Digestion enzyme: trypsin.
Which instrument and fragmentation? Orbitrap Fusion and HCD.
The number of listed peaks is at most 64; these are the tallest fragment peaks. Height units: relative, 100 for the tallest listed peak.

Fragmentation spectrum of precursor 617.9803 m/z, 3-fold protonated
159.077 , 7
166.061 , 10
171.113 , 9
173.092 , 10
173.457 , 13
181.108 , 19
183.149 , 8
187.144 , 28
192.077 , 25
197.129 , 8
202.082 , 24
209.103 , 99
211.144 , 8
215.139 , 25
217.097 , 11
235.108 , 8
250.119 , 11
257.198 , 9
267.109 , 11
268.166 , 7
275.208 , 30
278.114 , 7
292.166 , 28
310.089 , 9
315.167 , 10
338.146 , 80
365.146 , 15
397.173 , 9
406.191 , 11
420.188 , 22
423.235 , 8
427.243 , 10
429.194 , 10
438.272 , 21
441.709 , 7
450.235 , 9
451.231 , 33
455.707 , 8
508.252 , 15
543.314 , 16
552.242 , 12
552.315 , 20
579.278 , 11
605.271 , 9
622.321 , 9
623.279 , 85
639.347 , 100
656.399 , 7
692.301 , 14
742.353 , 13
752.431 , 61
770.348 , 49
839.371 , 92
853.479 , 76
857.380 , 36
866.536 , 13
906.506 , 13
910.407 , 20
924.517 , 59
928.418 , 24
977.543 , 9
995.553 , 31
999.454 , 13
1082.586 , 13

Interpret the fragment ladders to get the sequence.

At charge 3+, a precursor m/z of 617.9803 gives a neutral mass of 1850.919 Da.

Reading from the C-terminal end, the y series starts at water plus a proton (19.018):
y2 275.208: +256.190 = a gap consistent with K + K
y3 438.272: +163.064 = Y
y4 552.315: +114.043 = N
y5 639.347: +87.032 = S
y6 752.431: +113.084 = L/I
y7 853.479: +101.048 = T
y8 924.517: +71.038 = A
y9 995.553: +71.036 = A
y10 1082.586: +87.033 = S
Between the last y ion and the whole peptide (MH+): 769.34 = an open gap

b series, N-terminal residue first, counted from a proton (1.007):
b2 209.103: +208.096 = a gap that could be A + H
b3 338.146: +129.043 = E
b4 451.231: +113.085 = L/I
b5 508.252: +57.021 = G
b6 623.279: +115.027 = D
b7 770.348: +147.069 = F
b8 857.380: +87.032 = S
b9 928.418: +71.038 = A
b10 999.454: +71.036 = A

Sequence with mass gaps: {208.096}ELGDFSAATLSNY{256.190}. L is written for L/I.

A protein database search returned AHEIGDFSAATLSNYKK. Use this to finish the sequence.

208.096: AH, 208.096 by calculation
256.190: KK, 256.190 by calculation
Calculated mass 1850.916 Da; observed 1850.919 Da.

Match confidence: secure
Annotated peaks:
| m/z | ion |
|---|---|
| 159.08 | int SA |
| 171.11 | int IG |
| 173.09 | int AT |
| 181.11 | a2 |
| 187.14 | int TL-28 |
| 197.13 | int TL-18 |
| 202.08 | int SN |
| 209.10 | b2 |
| 215.14 | int TL |
| 217.10 | int FS-18 |
| 235.11 | int FS |
| 250.12 | int NY-28 |
| 257.20 | y2-18 |
| 267.11 | int HE |
| 275.21 | y2 |
| 278.11 | int NY |
| 292.17 | int YK |
| 315.17 | int LSN |
| 338.15 | b3 |
| 365.15 | int SNY |
| 420.19 | b8-18^2 |
| 423.24 | a4 |
| 427.24 | y7^2 |
| 429.19 | b8^2 |
| 438.27 | y3 |
| 451.23 | b4 |
| 455.71 | b9-18^2 |
| 508.25 | b5 |
| 552.32 | y4 |
| 605.27 | b6-18 |
| 622.32 | y5-17 |
| 623.28 | b6 |
| 639.35 | y5 |
| 742.35 | a7 |
| 752.43 | y6 |
| 770.35 | b7 |
| 839.37 | b8-18 |
| 853.48 | y7 |
| 857.38 | b8 |
| 906.51 | y8-18 |
| 910.41 | b9-18 |
| 924.52 | y8 |
| 928.42 | b9 |
| 977.54 | y9-18 |
| 995.55 | y9 |
| 999.45 | b10 |
| 1082.59 | y10 |